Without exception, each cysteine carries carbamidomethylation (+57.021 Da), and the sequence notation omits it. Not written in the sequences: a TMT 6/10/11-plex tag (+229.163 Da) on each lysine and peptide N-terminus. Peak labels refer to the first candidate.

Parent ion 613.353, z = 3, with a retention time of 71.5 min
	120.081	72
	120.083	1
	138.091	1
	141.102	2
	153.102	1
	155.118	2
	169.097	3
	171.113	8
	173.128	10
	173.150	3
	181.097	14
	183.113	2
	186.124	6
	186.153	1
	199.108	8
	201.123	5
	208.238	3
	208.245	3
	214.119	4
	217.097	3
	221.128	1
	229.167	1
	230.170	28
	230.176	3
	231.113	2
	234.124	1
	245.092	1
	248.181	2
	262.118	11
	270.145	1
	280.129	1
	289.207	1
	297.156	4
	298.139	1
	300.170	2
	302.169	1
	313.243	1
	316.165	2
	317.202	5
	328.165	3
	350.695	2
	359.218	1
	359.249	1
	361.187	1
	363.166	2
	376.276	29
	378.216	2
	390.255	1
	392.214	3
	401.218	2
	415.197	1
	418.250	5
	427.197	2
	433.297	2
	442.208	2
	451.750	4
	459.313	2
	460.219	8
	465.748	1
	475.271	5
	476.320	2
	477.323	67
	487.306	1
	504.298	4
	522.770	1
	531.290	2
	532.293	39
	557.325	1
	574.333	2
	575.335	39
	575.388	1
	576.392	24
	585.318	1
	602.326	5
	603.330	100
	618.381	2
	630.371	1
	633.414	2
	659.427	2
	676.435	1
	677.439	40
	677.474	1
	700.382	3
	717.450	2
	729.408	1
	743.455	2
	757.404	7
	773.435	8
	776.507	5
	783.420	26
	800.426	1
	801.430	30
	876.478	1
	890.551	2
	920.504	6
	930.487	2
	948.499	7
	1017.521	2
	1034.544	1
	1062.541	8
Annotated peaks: 376.276 = y1 +K | 477.323 = y2 +T | 576.392 = y3 +V | 677.439 = y4 +T | 776.507 = y5 +V | 890.551 = y6 +N | 317.202 = b1 +S | 418.250 = b2 +T | 475.271 = b3 +G | 532.293 = b4 +G | 603.330 = b5 +A | 700.382 = b6 +P | 801.430 = b7 +T | 948.499 = b8 +F | 1062.541 = b9 +N | 359.249 = y1-NH3 | 459.313 = y2-H2O | 659.427 = y4-H2O | 585.318 = b5-H2O | 783.420 = b7-H2O | 930.487 = b8-H2O | 289.207 = a1 | 390.255 = a2 | 504.298 = a4 | 575.335 = a5 | 773.435 = a7 | 920.504 = a8 | 1034.544 = a9 | 141.102 = internal-AP-CO | 169.097 = internal-AP | 171.113 = internal-PT-CO | 173.128 = internal-VT-CO | 181.097 = internal-PT-H2O | 183.113 = internal-VT-H2O | 186.124 = internal-NV-CO | 199.108 = internal-PT | 201.123 = internal-VT | 214.119 = internal-NV | 234.124 = internal-FN-CO | 262.118 = internal-FN | 270.145 = internal-APT | 302.169 = internal-TVT | 361.187 = internal-FNV | 363.166 = internal-TFN | 460.219 = internal-PTFN | 120.081 = imm. F | 230.170 = intact tag
Candidate peptides:
* STGGAPTFNVTVTK - very strong
Formula: C76[13C]8H138N18[15N]2O25
Share of listed intensity explained: 86%
Backbone bonds with an ion: 13 of 13
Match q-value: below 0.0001
Protein match: Profilin-1 (PFN1, P07737)
Residues the ladder does not order: none

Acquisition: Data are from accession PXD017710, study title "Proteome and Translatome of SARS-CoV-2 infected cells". This sample is of Homo sapiens origin. Recorded for this sample: run type: fraction series; material: cells; fraction: 6. The peptides result from digestion with trypsin. Acquisition details: instrument Q Exactive HF, fragmentation HCD.